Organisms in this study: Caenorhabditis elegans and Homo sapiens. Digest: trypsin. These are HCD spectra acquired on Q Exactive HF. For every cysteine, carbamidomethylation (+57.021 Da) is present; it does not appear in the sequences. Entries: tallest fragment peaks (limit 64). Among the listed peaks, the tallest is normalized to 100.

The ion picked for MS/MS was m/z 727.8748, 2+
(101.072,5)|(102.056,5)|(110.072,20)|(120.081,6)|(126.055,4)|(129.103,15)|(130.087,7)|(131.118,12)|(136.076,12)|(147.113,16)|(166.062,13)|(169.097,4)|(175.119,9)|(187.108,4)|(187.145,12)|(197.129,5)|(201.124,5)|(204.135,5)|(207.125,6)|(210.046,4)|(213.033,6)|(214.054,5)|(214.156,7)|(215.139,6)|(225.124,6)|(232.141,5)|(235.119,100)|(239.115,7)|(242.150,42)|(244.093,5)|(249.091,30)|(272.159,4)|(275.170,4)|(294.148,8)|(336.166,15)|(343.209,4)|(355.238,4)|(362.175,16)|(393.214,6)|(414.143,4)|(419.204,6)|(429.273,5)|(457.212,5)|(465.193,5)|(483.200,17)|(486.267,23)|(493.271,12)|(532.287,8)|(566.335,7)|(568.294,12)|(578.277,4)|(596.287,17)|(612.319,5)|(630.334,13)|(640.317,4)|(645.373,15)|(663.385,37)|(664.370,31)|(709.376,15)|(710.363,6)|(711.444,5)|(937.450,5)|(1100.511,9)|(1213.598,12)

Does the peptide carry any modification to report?
No, none.

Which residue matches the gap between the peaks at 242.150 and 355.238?
The match is leucine or isoleucine (L/I): gap 113.088, residue mass 113.084.

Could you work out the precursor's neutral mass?
It is 1453.735 Da, since (m/z − 1.00728) × 2 gives that value.

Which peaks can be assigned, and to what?
147.113 = y1; 204.135 = y2; 275.170 = y3; 486.267 = y5; 937.450 = y9; 1100.511 = y10; 1213.598 = y11; 242.150 = b2; 355.238 = b3; 129.103 = y1-H2O; 130.087 = y1-NH3; 187.108 = y2-NH3; 225.124 = b2-NH3; 214.156 = a2; 101.072 = immonium Q; 102.056 = immonium E; 110.072 = immonium H; 136.076 = immonium Y

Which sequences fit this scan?
IQIYNEAHPNAGK
Certainty: 0.99
Alternative assignments: n/a

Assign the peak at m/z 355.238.
At m/z 355.238 the ion is b3, which denotes the first 3 residues (IQI), charge 1+.

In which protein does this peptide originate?
Coiled-coil domain-containing protein mdt-28 (mdt-28, H9G301, Caenorhabditis elegans), residues 186 to 198.

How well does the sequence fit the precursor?
The calculated value is m/z 727.8730, and the resulting error is +2.5 ppm.